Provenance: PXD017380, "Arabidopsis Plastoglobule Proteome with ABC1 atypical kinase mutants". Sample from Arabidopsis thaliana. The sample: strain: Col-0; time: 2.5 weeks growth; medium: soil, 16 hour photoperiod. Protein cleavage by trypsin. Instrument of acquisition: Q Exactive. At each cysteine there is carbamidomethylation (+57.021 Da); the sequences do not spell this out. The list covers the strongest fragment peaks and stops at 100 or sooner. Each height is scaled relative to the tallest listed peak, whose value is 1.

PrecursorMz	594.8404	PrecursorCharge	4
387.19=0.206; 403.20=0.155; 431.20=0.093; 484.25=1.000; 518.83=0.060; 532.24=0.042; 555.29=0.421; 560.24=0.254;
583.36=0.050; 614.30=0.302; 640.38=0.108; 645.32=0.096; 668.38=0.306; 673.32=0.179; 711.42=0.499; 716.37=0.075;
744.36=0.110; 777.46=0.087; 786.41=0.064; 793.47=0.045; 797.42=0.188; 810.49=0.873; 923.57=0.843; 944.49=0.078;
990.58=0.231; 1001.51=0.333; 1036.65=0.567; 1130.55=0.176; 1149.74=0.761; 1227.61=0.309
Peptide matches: {"KGALNVGAVLILPEGFELAPPDR": 0.99}
Modified residues: none
Elemental formula: C109H178N28O31
Precursor error: +4.7 ppm
Bonds covered: 14 of 22
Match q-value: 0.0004
Stretches of unproven order: K1-V6, P20-R23
Ions assigned: y4 484.25 | y5 555.29 | y6 668.38 | y7 797.42 | y8 944.49 | y9 1001.51 | y10 1130.55 | y11 1227.61 | y11^2 614.30 | b6 583.36 | b7 640.38 | b8 711.42 | b9 810.49 | b10 923.57 | b11 1036.65 | b11^2 518.83 | b12 1149.74 | b9-NH3 793.47 | int(PEGFE) 560.24 | int(PEGFEL) 673.32